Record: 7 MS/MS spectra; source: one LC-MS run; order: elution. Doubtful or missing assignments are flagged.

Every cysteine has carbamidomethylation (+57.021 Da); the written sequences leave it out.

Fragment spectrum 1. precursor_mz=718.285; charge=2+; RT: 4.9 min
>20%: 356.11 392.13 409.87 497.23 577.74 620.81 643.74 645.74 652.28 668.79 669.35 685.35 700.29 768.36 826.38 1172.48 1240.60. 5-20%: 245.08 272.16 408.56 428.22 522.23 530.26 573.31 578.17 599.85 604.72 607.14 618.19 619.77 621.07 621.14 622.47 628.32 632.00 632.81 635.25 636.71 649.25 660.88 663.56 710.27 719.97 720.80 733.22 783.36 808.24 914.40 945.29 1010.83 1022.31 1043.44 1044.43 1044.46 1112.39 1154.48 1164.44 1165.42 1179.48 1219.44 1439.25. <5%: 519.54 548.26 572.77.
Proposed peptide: RKEAS[Phospho]SS[Phospho]EEPR
Confidence: 40%
Could also be: KGQGGAGAGDDEEED isolated at M+1 (15%); RKEAS[Phospho]S[Phospho]SEEPR (10%); RKEASS[Phospho]S[Phospho]EEPR (10%); none of these (25%)
Observed mass: 1434.555 Da
Peak labels under the best match: b5 652.28, b5-NH3 635.25, y8 1022.31, y4 530.26

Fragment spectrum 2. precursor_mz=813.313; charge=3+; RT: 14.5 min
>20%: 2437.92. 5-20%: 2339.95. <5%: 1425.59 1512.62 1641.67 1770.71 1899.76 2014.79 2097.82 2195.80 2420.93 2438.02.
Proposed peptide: IET[Phospho]DEEESCDNAHGDANQPAR
Confidence: 90%
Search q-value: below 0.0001; Observed mass: 2436.917 Da
Peak labels: prec 2437.92, y19 2195.80, y15 1641.67, y14 1512.62, y19-H3PO4 2097.82, y17 1899.76, y16 1770.71, y18 2014.79, y13 1425.59

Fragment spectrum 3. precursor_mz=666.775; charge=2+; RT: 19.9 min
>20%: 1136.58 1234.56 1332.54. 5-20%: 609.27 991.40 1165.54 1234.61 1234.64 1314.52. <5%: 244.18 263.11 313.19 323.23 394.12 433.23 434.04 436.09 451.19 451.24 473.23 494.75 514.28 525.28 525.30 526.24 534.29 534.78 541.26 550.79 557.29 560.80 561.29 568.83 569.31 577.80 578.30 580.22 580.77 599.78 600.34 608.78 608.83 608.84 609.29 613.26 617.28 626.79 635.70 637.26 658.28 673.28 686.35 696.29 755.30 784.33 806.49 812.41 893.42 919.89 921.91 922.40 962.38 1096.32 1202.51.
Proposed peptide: S[Phospho]PQRFPES[Phospho]PK
Confidence: 90%
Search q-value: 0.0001; Observed mass: 1331.535 Da
Peak labels: prec 1332.54, y9 1165.54, b8-H3PO4 991.40, y9-H3PO4^2 534.29, y5 637.26, y8-NH3^2 526.24, b5 696.29, y6 784.33, y6-H3PO4 686.35, b4-H3PO4 451.24, y3-H3PO4 313.19

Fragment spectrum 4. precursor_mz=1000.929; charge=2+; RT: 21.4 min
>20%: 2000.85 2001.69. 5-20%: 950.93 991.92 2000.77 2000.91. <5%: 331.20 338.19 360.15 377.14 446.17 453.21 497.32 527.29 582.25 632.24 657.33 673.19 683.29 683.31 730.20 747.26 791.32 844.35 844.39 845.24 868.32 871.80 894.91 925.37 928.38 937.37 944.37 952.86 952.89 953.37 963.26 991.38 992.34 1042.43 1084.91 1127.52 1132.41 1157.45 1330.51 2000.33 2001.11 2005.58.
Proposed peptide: DKTESVTSGPMS[Phospho]PEGSPSK
Confidence: 25%
Could also be: DKTESVTSGPMSPEGS[Phospho]PSK (15%); DKTESVTS[Phospho]GPMSPEGSPSK (5%); DKTES[Phospho]VTSGPMSPEGSPSK (5%); none of these (50%)
Positional isomers that this scan does not fully resolve.
Observed mass: 1999.843 Da
Peak labels under the best match: prec 2000.85, prec-H2O^2 991.92, y3 331.20, b9^2 453.21

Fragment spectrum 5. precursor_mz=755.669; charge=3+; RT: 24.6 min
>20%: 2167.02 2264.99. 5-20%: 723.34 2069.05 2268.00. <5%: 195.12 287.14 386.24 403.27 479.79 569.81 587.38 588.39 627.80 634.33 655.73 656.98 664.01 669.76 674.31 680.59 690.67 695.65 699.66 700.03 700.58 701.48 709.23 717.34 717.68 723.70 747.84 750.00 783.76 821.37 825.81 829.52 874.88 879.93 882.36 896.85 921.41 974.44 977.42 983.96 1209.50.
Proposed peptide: S[Phospho]LKESEQES[Phospho]EEEILAQKK
Confidence: 65%
Could also be: SLKES[Phospho]EQES[Phospho]EEEILAQKK (20%)
Positional isomers that this scan does not fully resolve.
Observed mass: 2263.985 Da
Peak labels under the best match: prec 2264.99, y16-H2O^2 983.96, y12-NH3^2 747.84, prec-NH3^3 750.00, b7 882.36, y10^2 627.80, y3-NH3 386.24, y15-H3PO4^2 879.93, b11-H3PO4^2 669.76, y7 829.52, y5 587.38, y8^2 479.79, y3 403.27

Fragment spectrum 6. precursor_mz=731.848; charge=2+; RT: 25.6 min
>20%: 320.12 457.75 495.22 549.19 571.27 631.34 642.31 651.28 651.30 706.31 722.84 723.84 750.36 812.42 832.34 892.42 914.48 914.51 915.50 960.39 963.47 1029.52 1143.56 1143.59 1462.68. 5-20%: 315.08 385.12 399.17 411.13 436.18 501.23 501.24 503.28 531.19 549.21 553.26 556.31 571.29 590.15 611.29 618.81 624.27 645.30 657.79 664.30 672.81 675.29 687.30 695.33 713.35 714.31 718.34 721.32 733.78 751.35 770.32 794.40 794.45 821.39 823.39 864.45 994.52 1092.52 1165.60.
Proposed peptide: ELQEAAAVPTT[Phospho]PR
Confidence: 60%
Could also be: ELQEAAAVPT[Phospho]TPR (40%)
Positional isomers that this scan does not fully resolve.
Observed mass: 1461.681 Da
Peak labels under the best match: y5 651.28, y6 750.36, prec-H2O^2 722.84, b8 812.42, y9 963.47, b6 642.31, b5 571.27, y7 821.39, b5-H2O 553.26, y10 1092.52, b7-H2O 695.33, y8-H3PO4 794.45, b8-H2O 794.40, b7 713.35

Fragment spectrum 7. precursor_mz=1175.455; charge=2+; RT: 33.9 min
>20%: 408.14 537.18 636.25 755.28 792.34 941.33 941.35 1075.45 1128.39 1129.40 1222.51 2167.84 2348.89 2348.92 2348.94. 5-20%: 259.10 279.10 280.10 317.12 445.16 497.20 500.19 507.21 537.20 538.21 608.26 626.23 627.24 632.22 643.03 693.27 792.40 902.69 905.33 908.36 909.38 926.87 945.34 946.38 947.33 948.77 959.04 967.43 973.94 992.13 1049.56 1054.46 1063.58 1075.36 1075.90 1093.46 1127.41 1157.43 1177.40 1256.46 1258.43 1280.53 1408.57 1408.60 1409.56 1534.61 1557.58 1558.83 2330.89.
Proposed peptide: DYEEVGVDSVEGEGEEEGEEY isolated at M+1
Confidence: 90%
Observed mass: 2348.895 Da (M+1 peak)
Peak labels: b7 792.34, b20 2167.84, b5 636.25, b10-H2O 1075.45, prec 2348.92, y6 755.28, b4 537.18, b11 1222.51, y8 941.33, b3 408.14, y10 1127.41, y5 626.23, b10 1093.46, b6 693.27, b13 13C 1409.56, y11 1256.46, y14 1557.58, a5 608.26, internal-EGEE 445.16, b13 1408.57, y4 497.20

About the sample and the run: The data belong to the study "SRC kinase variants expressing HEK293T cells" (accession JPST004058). The sample analysed here came from Homo sapiens. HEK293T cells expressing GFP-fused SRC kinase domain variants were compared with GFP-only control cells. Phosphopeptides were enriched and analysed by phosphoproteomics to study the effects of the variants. Sample conditions: strain: HEK293T; material: cell lysate; extract: TiO2 phosphopeptide enrichment. Protease for the digest: trypsin.